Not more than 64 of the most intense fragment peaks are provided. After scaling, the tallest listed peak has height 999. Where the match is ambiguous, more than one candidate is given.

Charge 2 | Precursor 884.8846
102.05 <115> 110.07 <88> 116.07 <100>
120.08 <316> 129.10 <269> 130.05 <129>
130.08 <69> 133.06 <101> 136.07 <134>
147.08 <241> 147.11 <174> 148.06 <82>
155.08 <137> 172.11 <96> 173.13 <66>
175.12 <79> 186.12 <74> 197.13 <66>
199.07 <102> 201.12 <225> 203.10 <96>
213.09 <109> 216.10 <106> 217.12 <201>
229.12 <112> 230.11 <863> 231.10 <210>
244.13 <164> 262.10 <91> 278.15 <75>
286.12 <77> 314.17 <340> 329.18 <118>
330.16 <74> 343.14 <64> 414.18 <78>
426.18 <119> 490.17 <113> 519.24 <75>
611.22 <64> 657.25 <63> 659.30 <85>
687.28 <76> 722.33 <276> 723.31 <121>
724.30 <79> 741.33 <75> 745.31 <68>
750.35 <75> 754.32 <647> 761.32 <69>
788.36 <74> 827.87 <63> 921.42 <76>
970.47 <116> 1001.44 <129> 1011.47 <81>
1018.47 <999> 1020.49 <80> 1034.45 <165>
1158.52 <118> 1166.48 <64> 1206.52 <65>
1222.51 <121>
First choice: GGFPGMGM(ox)PGNMNNLMK - 55%; GGFPGM(ox)GMPGNMNNLMK - 35%
Source protein: Nucleoid-associated protein GXM18_18080 (GXM18_18080, A0ABX6JAV8)
Location: 5-21
Neutral mass: 1767.755 Da
Ions assigned (best match):
147.11,y1
278.15,y2
750.35,y6
921.42,y8
1018.47,y9
754.32,y14(2+)
129.10,y1-H2O
130.08,y1-NH3
1001.44,y9-NH3
1158.52,y11-CH4SO
722.33,y14-CH4SO(2+)
687.28,b8-CH4SO
286.12,int(PGM)
343.14,int(PGMG)
490.17,int(PGMGM(ox))
120.08,immonium F

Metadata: The specimen is from Blautia producta ATCC 27340 = DSM 2950. Cells were lysed by freeze-thaw in guanidine buffer. Large proteins were depleted by ACN precipitation with NaCl/TFA (acidic) or TEAB (basic). Samples were trypsin-digested for bottom-up C18 nanoLC-MS/MS (Q Exactive Plus, DDA HCD) or run intact by top-down C4 LC-FAIMS-MS/MS (Orbitrap Fusion Lumos). Conditions of this sample: strain: DSM 2950; genome: CP039126; material: cells; time: exponential phase; medium: YCFA; extract: low-molecular-weight fraction, basic depletion (ACN/TEAB). Proteolysis: trypsin. Precursor fragmentation: HCD.